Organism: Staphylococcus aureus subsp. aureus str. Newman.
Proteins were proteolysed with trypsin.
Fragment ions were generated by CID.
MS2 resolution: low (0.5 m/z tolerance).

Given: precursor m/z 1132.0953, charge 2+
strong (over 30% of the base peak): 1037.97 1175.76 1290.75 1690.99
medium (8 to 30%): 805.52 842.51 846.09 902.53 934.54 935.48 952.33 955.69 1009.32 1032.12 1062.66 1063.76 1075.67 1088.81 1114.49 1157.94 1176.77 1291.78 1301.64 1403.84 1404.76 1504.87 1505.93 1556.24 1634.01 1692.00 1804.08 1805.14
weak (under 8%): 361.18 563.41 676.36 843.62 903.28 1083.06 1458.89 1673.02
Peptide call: VFNVLGETIDLKEEISDSVR
Match probability: 99%
Modified residues: none; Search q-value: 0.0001; Protein's organism: Staphylococcus aureus; Measured neutral mass: 2262.176 Da; Order not fixed by the main ion series: V1-F2, N3-V4, S16-R20
Assignments: 563.41 [y5], 676.36 [y6 +I], 805.52 [y7 +E], 934.54 [y8 +E], 1062.66 [y9 +K], 1175.76 [y10 +L], 1290.75 [y11 +D], 1403.84 [y12 +I], 1504.87 [y13 +T], 1634.01 [y14 +E], 1690.99 [y15 +G], 846.09 [y15^2], 1804.08 [y16 +L], 902.53 [y16^2], 1009.32 [y18^2 +NV], 1088.81 [b10], 1458.89 [b13 +LKE], 842.51 [b8-H2O], 955.69 [b9-H2O], 952.33 [y17^2 or b17^2], 935.48 [y8 isotope], 1063.76 [y9 isotope], 1176.77 [y10 isotope], 1291.78 [y11 isotope], 1404.76 [y12 isotope], 1505.93 [y13 isotope], 1692.00 [y15 isotope], 1805.14 [y16 isotope]